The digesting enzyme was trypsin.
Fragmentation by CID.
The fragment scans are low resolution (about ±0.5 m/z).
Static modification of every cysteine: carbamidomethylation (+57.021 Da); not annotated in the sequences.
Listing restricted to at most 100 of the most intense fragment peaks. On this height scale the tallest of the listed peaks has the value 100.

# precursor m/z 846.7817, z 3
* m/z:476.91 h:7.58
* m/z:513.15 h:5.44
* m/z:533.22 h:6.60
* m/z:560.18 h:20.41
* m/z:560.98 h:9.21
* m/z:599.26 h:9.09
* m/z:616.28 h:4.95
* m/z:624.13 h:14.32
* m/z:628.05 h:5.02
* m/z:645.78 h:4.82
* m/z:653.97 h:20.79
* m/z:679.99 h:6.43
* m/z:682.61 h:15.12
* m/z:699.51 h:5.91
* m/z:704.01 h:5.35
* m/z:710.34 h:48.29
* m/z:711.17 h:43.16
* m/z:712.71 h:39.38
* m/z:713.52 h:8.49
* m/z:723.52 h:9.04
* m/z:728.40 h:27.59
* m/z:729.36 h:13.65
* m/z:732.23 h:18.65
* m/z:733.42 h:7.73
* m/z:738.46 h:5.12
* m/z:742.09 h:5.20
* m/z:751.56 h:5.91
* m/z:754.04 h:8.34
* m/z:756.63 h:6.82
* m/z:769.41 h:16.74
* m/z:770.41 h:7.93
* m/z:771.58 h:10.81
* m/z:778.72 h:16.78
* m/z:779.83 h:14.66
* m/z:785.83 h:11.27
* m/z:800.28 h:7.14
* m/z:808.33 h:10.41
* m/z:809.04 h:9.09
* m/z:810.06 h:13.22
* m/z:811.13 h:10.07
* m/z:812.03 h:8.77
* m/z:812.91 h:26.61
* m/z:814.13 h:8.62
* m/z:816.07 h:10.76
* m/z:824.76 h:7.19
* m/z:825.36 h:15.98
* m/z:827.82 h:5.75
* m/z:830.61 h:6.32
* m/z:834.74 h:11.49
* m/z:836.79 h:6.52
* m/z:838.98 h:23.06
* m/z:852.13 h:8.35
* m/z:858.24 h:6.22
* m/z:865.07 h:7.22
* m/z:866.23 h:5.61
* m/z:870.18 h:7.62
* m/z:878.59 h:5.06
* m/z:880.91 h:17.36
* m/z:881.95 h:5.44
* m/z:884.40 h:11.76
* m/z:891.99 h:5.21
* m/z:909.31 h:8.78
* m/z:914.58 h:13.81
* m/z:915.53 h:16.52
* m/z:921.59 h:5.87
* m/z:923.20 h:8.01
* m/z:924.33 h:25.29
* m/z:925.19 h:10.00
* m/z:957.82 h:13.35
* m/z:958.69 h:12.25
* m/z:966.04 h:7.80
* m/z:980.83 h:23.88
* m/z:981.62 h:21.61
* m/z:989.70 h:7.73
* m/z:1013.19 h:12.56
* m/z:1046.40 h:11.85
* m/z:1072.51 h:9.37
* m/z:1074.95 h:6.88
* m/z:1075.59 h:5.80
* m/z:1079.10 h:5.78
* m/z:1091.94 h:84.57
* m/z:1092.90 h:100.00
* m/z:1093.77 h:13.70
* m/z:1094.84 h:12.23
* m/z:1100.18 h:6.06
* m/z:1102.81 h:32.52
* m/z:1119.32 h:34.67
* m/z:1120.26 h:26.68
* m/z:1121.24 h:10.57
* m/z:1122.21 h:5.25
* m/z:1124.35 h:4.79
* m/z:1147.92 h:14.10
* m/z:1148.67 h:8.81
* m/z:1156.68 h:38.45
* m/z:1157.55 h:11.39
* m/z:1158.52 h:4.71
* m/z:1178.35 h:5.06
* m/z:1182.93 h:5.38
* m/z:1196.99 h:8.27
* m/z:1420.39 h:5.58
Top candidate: LLEPQDCVTHILPVIVSFSQDK
How sure: 99%
Modified residues: only the fixed ones | Elemental formula: C114H184N28O35S | Backbone bonds with an ion: 10 of 21 | Residues whose order the peaks leave open: P4-T9, H10-I11, P13-V14, F18-D21
Fragment annotation: y19++ 1091.94 | b12++ 710.34 | y20++ 1156.68 | y10 1119.32 | y10 iso1 1120.26 | b11++ 653.97 | y5 624.13 | b16++ 914.58 | y20+++ 771.58 | b14++ 808.33 | b21++ 1196.99 | b15++ 865.07 | y13++ 742.09